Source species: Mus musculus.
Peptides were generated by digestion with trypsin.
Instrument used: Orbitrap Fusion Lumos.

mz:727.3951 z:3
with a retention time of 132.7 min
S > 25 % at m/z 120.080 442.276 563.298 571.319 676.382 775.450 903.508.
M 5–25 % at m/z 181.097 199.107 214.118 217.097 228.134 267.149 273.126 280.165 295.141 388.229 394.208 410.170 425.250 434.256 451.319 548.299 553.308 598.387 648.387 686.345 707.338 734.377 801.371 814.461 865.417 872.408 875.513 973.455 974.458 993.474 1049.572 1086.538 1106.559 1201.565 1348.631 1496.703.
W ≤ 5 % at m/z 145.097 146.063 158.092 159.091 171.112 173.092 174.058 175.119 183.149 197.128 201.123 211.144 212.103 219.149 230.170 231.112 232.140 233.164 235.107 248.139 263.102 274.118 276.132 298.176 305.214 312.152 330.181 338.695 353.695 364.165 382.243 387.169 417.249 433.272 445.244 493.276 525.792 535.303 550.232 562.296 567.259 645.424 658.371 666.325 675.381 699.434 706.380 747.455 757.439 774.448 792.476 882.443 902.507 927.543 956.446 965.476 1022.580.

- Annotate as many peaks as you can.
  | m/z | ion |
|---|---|
| 120.080 | immonium F |
| 159.091 | immonium W |
| 305.214 | whole tag |
| 433.272 | b1 |
| 451.319 | y1 |
| 548.299 | b2 |
| 598.387 | y2 |
| 699.434 | y3 |
| 706.380 | a3 |
| 734.377 | b3 |
| 814.461 | y4 |
| 865.417 | b4 |
| 927.543 | y5 |
| 965.476 | a5 |
| 993.474 | b5 |
| 1106.559 | b6 |

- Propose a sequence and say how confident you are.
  {"[TMTpro]-QDWMQLFIDTFK[TMTpro]": "very high"}

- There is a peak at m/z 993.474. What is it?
  m/z 993.474 is due to b5, that is, the first 5 residues (QDWMQ), charge 1+.

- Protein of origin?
  Collagen, type VI, alpha 2 (Col6a2, D3Z7D5), residues 905 to 916.

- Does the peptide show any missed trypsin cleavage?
  Zero.